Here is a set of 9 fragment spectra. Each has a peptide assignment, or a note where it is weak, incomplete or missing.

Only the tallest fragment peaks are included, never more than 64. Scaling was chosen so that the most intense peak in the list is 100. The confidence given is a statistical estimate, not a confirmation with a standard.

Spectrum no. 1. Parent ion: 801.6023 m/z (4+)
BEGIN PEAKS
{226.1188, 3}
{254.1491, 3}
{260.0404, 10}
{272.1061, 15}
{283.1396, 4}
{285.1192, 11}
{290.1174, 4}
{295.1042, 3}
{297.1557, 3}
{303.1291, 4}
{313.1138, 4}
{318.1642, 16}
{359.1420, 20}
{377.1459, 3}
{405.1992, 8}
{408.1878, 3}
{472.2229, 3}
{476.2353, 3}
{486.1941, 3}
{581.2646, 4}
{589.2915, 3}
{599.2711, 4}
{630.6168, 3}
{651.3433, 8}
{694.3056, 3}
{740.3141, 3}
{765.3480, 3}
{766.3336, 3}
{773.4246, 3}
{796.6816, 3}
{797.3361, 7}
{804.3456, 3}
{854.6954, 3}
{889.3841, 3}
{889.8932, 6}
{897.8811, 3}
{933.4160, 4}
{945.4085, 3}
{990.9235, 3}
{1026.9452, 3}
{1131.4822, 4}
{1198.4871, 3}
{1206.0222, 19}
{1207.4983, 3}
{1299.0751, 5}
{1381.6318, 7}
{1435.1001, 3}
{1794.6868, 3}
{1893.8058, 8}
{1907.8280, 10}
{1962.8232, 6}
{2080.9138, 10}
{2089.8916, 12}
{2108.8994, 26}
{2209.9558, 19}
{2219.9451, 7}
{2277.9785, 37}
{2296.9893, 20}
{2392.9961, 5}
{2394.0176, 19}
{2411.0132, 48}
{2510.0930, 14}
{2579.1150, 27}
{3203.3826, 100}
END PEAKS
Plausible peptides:
* SSQGGSLPSEEKGHPQEESEESNVSMASLGE, 90%
Fragment matches: 226.12 internal PQ, 272.11 internal SMA-H2O, 285.12 b3-H2O, 290.12 internal SMA, 303.13 b3, 318.16 y3, 405.20 y4, 476.24 y5, 486.19 b6-H2O, 599.27 b7-H2O, 694.31 y7, 766.33 b22³⁺, 797.34 precursor-NH3⁴⁺, 804.35 b23³⁺, 1206.02 b23²⁺, 1299.08 b25²⁺, 1381.63 b14, 1435.10 b28-NH3²⁺, 2080.91 b20, 2209.96 b21, 2296.99 b22, 2393.00 b23-H2O, 2394.02 b23-NH3, 2411.01 b23, 2510.09 b24, 2579.12 b25-H2O, 3203.38 precursor

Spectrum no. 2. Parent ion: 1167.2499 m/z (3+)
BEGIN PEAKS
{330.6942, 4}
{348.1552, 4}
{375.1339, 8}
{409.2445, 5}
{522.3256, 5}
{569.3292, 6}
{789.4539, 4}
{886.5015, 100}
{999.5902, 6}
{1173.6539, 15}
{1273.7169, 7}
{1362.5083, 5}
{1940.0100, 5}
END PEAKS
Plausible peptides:
* NAPTPQEFREGEDAVIVC[Carbamidomethyl]DVVSSLPPTIIW[Dioxidation]K, 35%
* something else, 65%
Fragment matches: 348.16 y2-NH3, 375.13 internal VC[Carbamidomethyl]D, 409.24 internal LPPT, 522.33 internal PPTII, 789.45 y6, 886.50 y7, 999.59 y8, 1173.65 y10

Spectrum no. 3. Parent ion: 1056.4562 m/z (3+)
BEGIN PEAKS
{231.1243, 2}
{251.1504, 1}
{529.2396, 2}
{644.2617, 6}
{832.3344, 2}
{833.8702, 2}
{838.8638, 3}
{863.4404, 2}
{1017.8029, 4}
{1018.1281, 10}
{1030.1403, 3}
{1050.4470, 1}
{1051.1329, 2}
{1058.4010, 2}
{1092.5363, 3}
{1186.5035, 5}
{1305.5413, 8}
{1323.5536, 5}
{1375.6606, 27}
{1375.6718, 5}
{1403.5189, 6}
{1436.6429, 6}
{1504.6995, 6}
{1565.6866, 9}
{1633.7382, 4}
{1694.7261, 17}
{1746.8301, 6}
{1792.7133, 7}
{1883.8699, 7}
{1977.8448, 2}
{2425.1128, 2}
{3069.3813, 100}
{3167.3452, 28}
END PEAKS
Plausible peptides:
* GERGEDS[Phospho]SEEKHLEEPGETQNAFLNER, 50%
* GERGEDSS[Phospho]EEKHLEEPGETQNAFLNER, 40%
Too few site-determining ions to place the modification firmly.
Fragment matches, assuming the first: 251.15 internal HL, 529.24 b5, 644.26 b6, 832.33 b14²⁺, 863.44 y7, 1050.45 precursor-H2O³⁺, 1058.40 b10-H3PO4, 1092.54 y9, 1186.50 b11-H3PO4, 1323.55 b12-H3PO4, 1375.66 y12, 1403.52 b12-H2O, 1436.64 b13-H3PO4, 1504.70 y13, 1565.69 b14-H3PO4, 1633.74 y14, 1694.73 b15-H3PO4, 1746.83 y15, 1792.71 b15, 1883.87 y16, 1977.84 b18-H3PO4, 3167.35 precursor

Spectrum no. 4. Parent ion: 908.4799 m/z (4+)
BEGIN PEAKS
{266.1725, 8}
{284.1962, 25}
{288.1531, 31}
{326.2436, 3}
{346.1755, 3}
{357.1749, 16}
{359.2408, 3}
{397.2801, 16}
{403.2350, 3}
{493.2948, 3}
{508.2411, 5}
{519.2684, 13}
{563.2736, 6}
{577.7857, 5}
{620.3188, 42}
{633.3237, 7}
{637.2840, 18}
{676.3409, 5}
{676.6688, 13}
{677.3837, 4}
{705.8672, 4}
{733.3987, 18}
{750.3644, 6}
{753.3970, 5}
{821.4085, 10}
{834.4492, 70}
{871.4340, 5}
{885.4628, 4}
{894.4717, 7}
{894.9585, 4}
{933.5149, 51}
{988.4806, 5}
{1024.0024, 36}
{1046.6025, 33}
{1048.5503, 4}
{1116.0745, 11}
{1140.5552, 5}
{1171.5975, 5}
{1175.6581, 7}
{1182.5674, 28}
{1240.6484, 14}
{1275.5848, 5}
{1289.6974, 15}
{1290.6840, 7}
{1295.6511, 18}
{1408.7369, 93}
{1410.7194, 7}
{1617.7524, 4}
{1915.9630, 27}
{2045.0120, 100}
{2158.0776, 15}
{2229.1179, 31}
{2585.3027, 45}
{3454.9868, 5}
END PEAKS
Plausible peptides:
* SGNTFRPEVH[Carbamidomethyl]LLPPPSEELALNELVTLTC[Carbamidomethyl]LAR, 60%
* [Carbamidomethyl]-SGNTFRPEVHLLPPPSEELALNELVTLTC[Carbamidomethyl]LAR, 10%
* something else, 30%
Too few site-determining ions to place the modification firmly.
Fragment matches, assuming the first: 357.17 internal LNE, 359.24 y3, 508.24 internal PPPSE, 519.27 y4, 620.32 y5, 637.28 internal PPPSEE, 733.40 y6, 753.40 b13²⁺, 834.45 y7, 885.46 b16-NH3²⁺, 933.51 y8, 988.48 b9, 1046.60 y9, 1171.60 b21²⁺, 1175.66 y10, 1182.57 b10, 1289.70 y11, 1295.65 b11, 1408.74 b12, 1915.96 b17, 2045.01 b18, 2158.08 b19, 2229.12 b20, 2585.30 b23

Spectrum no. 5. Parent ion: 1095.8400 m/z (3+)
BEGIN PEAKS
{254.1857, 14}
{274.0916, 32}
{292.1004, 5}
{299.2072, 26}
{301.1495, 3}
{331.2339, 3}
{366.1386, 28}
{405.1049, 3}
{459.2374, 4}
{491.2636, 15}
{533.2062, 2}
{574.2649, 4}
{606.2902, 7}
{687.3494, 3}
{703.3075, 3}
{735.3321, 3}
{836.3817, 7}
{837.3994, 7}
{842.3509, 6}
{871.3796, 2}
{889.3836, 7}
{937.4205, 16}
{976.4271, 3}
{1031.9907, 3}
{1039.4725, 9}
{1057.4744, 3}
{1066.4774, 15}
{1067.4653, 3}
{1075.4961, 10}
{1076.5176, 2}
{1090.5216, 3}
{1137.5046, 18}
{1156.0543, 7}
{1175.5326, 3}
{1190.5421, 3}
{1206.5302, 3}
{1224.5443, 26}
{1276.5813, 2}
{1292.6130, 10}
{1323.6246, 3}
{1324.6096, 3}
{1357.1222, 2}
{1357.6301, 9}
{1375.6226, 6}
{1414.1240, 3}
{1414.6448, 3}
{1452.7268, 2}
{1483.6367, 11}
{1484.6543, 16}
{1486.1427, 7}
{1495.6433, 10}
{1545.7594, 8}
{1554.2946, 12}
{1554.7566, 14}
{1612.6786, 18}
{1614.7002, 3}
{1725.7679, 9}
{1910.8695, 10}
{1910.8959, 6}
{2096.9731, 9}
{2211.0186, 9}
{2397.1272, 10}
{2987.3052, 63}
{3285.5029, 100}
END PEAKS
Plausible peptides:
* [Carbamidomethyl]-LKC[Carbamidomethyl]DEWSVNSVGKIEC[Carbamidomethyl]VSAETTEDC[Carbamidomethyl]IAK, 45%
* LK[Carbamidomethyl]C[Carbamidomethyl]DEWSVNSVGKIEC[Carbamidomethyl]VSAETTEDC[Carbamidomethyl]IAK, 30%
* something else, 25%
Too few site-determining ions to place the modification firmly.
Fragment matches, assuming the first: 299.21 b2, 301.15 internal SVN, 331.23 y3, 405.10 internal C[Carbamidomethyl]DE, 459.24 b3, 491.26 y4, 574.26 b4, 606.29 y5, 703.31 b5, 735.33 y6, 836.38 y7, 871.38 b6-H2O, 889.38 b6, 937.42 y8, 976.43 b7, 1057.47 b8-H2O, 1066.48 y9, 1075.50 b8, 1137.50 y10, 1190.54 y22-NH3²⁺, 1206.53 y11-H2O, 1224.54 y11, 1323.62 y12, 1357.63 b11-H2O, 1375.62 b11, 1414.12 y25²⁺, 1414.64 b12-H2O, 1483.64 y13, 1612.68 y14, 1725.77 y15, 1910.90 y17, 2096.97 y19, 2211.02 y20, 2397.13 y22, 2987.31 y26, 3285.50 precursor

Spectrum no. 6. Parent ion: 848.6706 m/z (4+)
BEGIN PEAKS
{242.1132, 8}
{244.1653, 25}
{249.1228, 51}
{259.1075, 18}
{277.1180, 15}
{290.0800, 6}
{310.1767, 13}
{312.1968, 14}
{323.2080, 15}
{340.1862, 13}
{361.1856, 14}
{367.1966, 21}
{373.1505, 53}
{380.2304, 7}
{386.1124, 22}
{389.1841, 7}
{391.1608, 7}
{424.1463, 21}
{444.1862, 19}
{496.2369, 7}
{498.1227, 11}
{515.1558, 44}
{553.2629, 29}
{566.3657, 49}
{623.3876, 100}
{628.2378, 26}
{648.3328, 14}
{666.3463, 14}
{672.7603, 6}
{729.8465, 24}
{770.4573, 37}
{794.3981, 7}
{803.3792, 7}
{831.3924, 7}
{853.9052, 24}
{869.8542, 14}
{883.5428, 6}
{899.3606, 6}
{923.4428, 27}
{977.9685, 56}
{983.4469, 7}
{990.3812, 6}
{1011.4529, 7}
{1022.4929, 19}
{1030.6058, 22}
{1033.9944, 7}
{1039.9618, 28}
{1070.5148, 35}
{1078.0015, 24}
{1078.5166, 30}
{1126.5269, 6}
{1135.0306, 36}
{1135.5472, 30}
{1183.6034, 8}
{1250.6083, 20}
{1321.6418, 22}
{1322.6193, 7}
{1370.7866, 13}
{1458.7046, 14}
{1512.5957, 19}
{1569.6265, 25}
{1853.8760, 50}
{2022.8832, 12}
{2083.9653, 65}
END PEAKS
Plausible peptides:
* SC[Carbamidomethyl]DKTHTC[Carbamidomethyl]PPC[Carbamidomethyl]PAPELLGGPSVFLFPPK[Carbamidomethyl]PK, 40%
* something else, 60%
Fragment matches: 242.11 internal GPS, 244.17 y2, 312.20 y5²⁺, 340.19 internal PEL, 380.23 internal PPK[Carbamidomethyl], 623.39 y5, 672.76 b11²⁺, 770.46 y6, 869.85 b15²⁺, 883.54 y7, 990.38 b8, 1011.45 b18²⁺, 1030.61 y8, 1039.96 b19²⁺, 1370.79 y12, 1512.60 b13

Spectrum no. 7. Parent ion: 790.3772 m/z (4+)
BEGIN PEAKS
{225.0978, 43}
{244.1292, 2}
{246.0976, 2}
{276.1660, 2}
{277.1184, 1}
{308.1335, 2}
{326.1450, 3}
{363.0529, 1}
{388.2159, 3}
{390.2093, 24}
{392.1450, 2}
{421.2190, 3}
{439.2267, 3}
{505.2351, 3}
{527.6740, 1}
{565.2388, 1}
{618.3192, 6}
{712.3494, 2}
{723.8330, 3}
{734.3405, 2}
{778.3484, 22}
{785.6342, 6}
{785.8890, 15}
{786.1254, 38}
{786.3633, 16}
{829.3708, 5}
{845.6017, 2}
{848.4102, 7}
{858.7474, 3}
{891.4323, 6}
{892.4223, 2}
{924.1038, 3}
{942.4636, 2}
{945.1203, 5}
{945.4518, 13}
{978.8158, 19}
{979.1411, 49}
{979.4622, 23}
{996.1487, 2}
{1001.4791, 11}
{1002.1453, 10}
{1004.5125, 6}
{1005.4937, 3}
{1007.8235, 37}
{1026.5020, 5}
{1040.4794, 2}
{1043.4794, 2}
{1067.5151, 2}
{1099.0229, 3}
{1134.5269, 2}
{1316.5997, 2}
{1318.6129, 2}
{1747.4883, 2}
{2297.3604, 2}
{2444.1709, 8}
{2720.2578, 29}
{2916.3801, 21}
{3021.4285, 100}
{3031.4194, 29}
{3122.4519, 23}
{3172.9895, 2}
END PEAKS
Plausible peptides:
* HSTIFENLANKADRDQYELLC[Carbamidomethyl]LDNTR + a sodium ion in place of a proton (+21.982 Da) (site open), 90%
Fragment matches: 225.10 b2, 276.17 y2, 277.12 internal FE, 308.13 b3-H2O, 326.15 b3, 390.21 y3, 421.22 b4-H2O, 439.23 b4, 505.24 y4, 618.32 y5, 712.35 b13-H2O²⁺, 723.83 y11²⁺, 778.35 y6, 786.13 precursor-NH3⁴⁺, 829.37 b7, 848.41 b15-NH3²⁺, 891.43 y7, 942.46 b8, 945.12 y23³⁺, 945.45 y23³⁺ 13C, 978.82 y24³⁺, 1004.51 y8, 1007.82 y25³⁺, 1134.53 b19²⁺, 1318.61 y10, 2444.17 y20, 2720.26 y22, 2916.38 y24-H2O, 3021.43 y25

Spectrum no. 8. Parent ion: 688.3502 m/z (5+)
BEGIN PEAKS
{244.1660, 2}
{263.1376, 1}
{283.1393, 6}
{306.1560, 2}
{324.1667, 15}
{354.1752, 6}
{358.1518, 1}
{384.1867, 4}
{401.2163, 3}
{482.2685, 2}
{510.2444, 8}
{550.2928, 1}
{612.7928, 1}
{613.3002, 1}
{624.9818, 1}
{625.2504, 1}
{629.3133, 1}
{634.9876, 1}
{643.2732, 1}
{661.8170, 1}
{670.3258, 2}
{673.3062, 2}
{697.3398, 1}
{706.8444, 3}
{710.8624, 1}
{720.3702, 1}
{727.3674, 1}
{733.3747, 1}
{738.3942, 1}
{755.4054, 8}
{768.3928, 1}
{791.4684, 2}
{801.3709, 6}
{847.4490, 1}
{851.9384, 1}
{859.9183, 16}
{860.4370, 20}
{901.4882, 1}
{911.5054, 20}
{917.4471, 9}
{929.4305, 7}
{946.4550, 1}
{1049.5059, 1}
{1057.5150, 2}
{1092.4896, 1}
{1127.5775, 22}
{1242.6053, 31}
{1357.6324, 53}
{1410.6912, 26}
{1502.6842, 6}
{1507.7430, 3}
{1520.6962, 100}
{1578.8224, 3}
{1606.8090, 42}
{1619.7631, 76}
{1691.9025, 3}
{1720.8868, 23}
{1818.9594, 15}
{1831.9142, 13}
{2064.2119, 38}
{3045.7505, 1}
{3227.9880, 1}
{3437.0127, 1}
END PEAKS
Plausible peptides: none found

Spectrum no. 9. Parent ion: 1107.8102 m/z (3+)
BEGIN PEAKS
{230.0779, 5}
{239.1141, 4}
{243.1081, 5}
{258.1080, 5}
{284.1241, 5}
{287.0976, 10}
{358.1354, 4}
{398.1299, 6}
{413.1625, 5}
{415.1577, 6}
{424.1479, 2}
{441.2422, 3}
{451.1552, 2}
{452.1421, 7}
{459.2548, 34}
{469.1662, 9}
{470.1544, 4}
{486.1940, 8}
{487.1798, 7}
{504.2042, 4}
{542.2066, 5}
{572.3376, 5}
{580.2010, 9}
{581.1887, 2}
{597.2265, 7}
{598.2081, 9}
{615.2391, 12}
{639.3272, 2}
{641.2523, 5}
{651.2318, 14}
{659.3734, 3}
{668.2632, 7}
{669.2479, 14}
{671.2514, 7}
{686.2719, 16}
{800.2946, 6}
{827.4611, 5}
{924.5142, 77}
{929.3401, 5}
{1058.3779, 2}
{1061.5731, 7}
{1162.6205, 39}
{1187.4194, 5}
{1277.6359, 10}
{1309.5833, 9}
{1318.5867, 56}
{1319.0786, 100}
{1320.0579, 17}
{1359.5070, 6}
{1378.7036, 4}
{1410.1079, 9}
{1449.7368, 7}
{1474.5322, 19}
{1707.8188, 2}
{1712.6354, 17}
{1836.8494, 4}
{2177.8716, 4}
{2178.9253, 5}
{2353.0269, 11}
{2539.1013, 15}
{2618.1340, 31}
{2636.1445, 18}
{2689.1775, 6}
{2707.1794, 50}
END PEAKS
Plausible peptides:
* AEGNN[Deamidated]QAPGEEEEEEEEATN[Deamidated]THPPASLPSQK, 55%
* AEGN[Deamidated]NQAPGEEEEEEEEATN[Deamidated]THPPASLPSQK, 40%
Too few site-determining ions to place the modification firmly.
Fragment matches, assuming the first: 230.08 internal NN[Deamidated], 239.11 internal TH, 258.11 b3, 284.12 internal PGE, 287.10 internal GNN[Deamidated], 358.14 internal NN[Deamidated]Q, 415.16 internal GNN[Deamidated]Q, 441.24 y4-H2O, 459.25 y4, 469.17 b5-H2O, 470.15 b5-NH3, 487.18 b5, 542.21 internal PGEEE, 572.34 y5, 597.23 b6-H2O, 598.21 b6-NH3, 615.24 b6, 639.33 y12²⁺, 659.37 y6, 668.26 b7-H2O, 669.25 b7-NH3, 671.25 internal PGEEEE, 686.27 b7, 827.46 y8, 924.51 y9, 1061.57 y10, 1162.62 y11, 1277.64 y12, 1309.58 y24-H2O²⁺, 1318.59 y24²⁺, 1319.08 y24²⁺ 13C, 1378.70 y13, 1449.74 y14, 1707.82 y16, 1836.85 y17, 2353.03 y21, 2539.10 y23, 2618.13 y24-H2O, 2636.14 y24, 2689.18 y25-H2O, 2707.18 y25

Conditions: Species: Homo sapiens. Digestion of the proteins employed trypsin. Measured on Q Exactive. Peaks come from MaxQuant's processed lists, in which most multiply charged fragments are given as 1+.